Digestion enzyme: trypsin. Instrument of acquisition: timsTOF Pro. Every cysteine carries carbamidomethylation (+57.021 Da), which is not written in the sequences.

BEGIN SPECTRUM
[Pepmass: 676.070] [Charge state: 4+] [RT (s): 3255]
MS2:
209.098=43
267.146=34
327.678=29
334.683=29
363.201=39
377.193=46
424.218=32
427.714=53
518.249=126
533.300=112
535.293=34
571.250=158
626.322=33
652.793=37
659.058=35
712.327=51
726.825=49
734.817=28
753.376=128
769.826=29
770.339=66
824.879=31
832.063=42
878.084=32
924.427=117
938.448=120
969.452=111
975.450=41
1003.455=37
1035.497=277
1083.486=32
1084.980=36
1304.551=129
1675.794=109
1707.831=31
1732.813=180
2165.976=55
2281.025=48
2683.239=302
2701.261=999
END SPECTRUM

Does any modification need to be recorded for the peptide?
No.

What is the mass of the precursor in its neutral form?
Neutral mass = 4 × (m/z − 1.00728) = 2700.251 Da.

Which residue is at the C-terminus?
The residue is lysine (K).

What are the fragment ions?
938.448: y8
1035.497: y9 +P
518.249: y9 2+
1675.794: y14
1732.813: y15 +G
924.427: y16 2+ +D
1003.455: y18 2+ +GT
1084.980: y19 2+ +Y
533.300: b5
267.146: b5 2+
753.376: b7 +YG
377.193: b7 2+
427.714: b8 2+ +T
969.452: b9 +D
571.250: b11 2+ +GD
1304.551: b12 +Y
652.793: b12 2+
769.826: b14 2+ +FS
2165.976: b20
1083.486: b20 2+
824.879: b15-H2O 2+
2701.261: precursor
363.201: internal FSK

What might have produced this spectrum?
AHRPAYGTDGDYFSKPSAEDIFEK, probability 99%

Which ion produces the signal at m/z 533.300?
The peak at m/z 533.300 is assigned to b5, which represents the first 5 residues (AHRPA), charge 1+.

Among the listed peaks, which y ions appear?
y8, y9, y14, y15, y16, y18 and y19.

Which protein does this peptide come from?
3-methyl-2-oxobutanoate dehydrogenase (2-methylpropanoyl-transferring) (BKM63_21700, A0A1J7BMX7), residues 763 to 786 (not unique: other genes encoding it, 1).

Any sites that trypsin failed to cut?
It has none.